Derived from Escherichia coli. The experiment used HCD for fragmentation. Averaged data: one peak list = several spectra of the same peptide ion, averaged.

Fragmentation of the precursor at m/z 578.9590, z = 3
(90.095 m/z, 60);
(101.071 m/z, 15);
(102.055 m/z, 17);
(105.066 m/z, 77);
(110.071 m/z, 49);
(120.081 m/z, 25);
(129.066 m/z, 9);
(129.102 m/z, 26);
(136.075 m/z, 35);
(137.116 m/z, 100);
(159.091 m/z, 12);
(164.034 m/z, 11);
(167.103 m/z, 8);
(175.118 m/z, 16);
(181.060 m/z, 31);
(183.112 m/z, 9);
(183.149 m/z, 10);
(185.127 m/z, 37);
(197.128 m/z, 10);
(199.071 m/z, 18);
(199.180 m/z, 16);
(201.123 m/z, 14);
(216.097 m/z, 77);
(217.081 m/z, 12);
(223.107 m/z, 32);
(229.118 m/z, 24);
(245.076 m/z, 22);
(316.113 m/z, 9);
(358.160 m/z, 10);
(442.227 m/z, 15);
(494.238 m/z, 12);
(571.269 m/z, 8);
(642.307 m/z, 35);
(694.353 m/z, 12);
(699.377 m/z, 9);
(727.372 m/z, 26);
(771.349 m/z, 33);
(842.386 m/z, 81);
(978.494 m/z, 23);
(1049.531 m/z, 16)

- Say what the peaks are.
  immonium Q: 101.071
immonium E: 102.055
y1: 185.127
b2-NH3: 199.071
b2: 216.097
int DEA: 316.113
int LDE: 358.160
y3: 442.227
y4: 571.269
y5: 642.307
y6: 771.349
y7: 842.386
y8: 978.494
y9: 1049.531

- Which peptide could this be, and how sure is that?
  SQILDEAK[Label:13C(6)15N(2)]AEAEQER[Label:13C(6)15N(4)] (prob. 99%)

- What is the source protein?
  ATP synthase subunit b (atpF, P0ABA0), residues 84 to 98.

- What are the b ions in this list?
  b2.

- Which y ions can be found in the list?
  y1, y3, y4, y5, y6, y7, y8 and y9.

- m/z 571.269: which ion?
  m/z 571.269 is assigned as y4, that is, the last 4 residues (EQER), charge 1+.